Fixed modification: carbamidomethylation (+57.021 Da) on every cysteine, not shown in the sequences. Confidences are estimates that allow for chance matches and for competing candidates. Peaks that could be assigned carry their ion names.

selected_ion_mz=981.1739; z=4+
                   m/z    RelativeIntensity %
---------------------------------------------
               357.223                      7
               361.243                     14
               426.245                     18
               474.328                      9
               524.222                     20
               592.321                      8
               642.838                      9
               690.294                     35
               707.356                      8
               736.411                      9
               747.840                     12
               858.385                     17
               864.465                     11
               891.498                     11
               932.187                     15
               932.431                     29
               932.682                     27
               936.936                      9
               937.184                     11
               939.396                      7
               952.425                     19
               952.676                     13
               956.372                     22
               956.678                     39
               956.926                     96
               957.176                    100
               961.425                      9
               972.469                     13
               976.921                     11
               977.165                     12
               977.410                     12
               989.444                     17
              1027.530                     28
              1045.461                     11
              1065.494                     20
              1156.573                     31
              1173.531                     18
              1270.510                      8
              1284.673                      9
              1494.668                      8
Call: no confident match

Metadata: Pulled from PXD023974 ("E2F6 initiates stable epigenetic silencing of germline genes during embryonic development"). In terms of species, the sample is from Mus musculus. Sample conditions: strain: E14TG2a embryonic stem cells; material: nuclear extract; genotype: control (no tagged E2F6); treatment: anti-HA immunoprecipitation. Recorded on Q Exactive Plus.